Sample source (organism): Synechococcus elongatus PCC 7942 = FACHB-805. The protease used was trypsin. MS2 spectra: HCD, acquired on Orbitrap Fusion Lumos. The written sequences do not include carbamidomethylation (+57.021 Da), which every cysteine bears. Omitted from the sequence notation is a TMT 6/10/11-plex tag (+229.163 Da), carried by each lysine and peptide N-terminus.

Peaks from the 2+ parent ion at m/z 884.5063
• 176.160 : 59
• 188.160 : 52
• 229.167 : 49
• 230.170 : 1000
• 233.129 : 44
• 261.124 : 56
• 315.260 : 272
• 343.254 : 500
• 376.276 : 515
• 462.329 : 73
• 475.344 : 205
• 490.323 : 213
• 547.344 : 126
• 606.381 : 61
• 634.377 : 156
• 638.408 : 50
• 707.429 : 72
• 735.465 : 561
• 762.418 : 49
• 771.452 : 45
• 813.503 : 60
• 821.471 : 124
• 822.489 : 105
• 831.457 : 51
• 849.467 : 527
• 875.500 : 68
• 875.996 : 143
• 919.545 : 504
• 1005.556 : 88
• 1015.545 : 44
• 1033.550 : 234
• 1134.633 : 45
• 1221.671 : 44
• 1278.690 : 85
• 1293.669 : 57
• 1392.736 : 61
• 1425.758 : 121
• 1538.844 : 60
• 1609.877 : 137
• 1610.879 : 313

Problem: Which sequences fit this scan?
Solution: LFGSTNPSPYVK
Probability: 98%

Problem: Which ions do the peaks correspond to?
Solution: tag ion 230.17; internal PY-CO 233.13; internal PY 261.12; a1 315.26; b1 343.25; y1 376.28; a2 462.33; y2 475.34; b2 490.32; b3 547.34; a4 606.38; b4 634.38; y3 638.41; y4 735.47; a6 821.47; y5 822.49; b6-H2O 831.46; b6 849.47; precursor-H2O^2+ 875.50; precursor-NH3^2+ 876.00; y6 919.55; a8 1005.56; b8-H2O 1015.55; b8 1033.55; y8 1134.63; y9 1221.67; y10 1278.69; b10 1293.67; b11 1392.74; y11 1425.76